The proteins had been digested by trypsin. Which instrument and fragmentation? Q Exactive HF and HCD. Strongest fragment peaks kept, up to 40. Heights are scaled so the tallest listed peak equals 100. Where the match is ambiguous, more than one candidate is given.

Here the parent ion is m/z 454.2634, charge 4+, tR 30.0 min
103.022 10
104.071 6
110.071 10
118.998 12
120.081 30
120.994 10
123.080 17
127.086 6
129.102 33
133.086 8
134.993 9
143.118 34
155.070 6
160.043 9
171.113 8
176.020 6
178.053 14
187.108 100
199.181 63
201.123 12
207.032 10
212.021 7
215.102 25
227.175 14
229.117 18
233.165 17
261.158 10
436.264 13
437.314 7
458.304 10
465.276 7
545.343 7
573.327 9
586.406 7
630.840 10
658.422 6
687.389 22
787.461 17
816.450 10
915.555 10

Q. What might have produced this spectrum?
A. LLDVLDTEKELLREK (99%)

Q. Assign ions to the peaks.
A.
m/z 199.181: a2
m/z 129.102: y1-H2O
m/z 687.389: y11 2+
m/z 787.461: y6
m/z 227.175: b2
m/z 630.840: y10 2+
m/z 915.555: y7
m/z 573.327: y9 2+
m/z 545.343: y4
m/z 658.422: y5

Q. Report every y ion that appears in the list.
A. y4, y5, y6, y7, y9, y10 and y11.

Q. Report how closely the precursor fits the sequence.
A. Referenced to the computed m/z of 454.2622, the error is +2.6 ppm.